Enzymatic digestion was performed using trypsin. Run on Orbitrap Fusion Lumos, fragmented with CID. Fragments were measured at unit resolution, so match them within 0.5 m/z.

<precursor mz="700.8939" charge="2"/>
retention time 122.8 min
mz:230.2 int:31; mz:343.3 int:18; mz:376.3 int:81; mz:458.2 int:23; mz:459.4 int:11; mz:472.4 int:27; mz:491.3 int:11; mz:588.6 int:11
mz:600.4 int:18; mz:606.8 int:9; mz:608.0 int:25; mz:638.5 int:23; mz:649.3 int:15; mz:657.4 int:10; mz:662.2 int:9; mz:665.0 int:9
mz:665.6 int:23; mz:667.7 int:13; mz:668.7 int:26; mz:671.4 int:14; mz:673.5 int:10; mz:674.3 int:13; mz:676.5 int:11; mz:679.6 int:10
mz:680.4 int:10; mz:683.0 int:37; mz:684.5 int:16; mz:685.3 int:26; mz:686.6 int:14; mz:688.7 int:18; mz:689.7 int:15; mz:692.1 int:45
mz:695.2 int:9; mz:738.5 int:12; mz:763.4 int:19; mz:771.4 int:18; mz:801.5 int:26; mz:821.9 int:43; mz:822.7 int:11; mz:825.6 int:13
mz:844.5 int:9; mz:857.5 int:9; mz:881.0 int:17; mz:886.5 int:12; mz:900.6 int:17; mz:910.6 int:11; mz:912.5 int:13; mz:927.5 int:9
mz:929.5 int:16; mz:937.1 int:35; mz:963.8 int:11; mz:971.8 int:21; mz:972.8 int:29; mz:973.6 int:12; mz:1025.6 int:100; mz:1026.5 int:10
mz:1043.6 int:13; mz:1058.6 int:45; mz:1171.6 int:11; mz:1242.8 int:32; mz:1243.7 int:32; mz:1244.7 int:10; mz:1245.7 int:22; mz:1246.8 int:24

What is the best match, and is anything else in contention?
* [TMT6plex]-IEQYFDK[TMT6plex] | 99%

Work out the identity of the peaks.
343.3  b1
376.3  y1
472.4  b2
491.3  y2
600.4  b3
638.5  y3
692.1  prec-H2O++
763.4  b4
801.5  y4
910.6  b5
912.5  y5-NH3
929.5  y5
1025.6  b6
1026.5  b6 M+1
1058.6  y6

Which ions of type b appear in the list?
b1, b2, b3, b4, b5 and b6.

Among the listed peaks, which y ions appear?
y1, y2, y3, y4, y5 and y6.

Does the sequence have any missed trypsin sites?
No missed sites.